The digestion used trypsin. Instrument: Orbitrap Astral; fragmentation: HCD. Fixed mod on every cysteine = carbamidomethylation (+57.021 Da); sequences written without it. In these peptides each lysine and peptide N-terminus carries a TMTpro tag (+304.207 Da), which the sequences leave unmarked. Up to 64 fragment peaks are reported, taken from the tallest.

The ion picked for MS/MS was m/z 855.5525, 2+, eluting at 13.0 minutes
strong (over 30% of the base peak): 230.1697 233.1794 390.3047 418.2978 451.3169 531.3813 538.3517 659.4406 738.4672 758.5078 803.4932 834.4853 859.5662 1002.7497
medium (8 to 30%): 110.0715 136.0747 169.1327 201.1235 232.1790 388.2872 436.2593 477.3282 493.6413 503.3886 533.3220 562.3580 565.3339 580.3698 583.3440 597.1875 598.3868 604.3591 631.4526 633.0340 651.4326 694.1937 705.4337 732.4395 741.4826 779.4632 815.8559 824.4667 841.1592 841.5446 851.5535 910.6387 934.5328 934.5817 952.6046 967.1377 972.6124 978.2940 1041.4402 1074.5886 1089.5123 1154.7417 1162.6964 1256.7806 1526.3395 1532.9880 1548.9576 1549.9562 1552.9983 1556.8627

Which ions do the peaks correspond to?
451.3169 (y1+), 538.3517 (y2+), 651.4326 (y3+), 738.4672 (y4+), 851.5535 (y5+), 952.6046 (y6+), 418.2978 (b1+), 531.3813 (b2+), 659.4406 (b3+), 758.5078 (b4+), 934.5817 (y6-H2O+), 1162.6964 (y8-NH3+), 741.4826 (b4-NH3+), 841.5446 (b5-H2O+), 1154.7417 (b8-H2O+), 390.3047 (a1+), 503.3886 (a2+), 201.1235 (internal VT)

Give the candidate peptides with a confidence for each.
- LLQVTISLSK - 99%

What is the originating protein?
Neural cell adhesion molecule 2 (NCAM2, O15394), residues 20 to 29.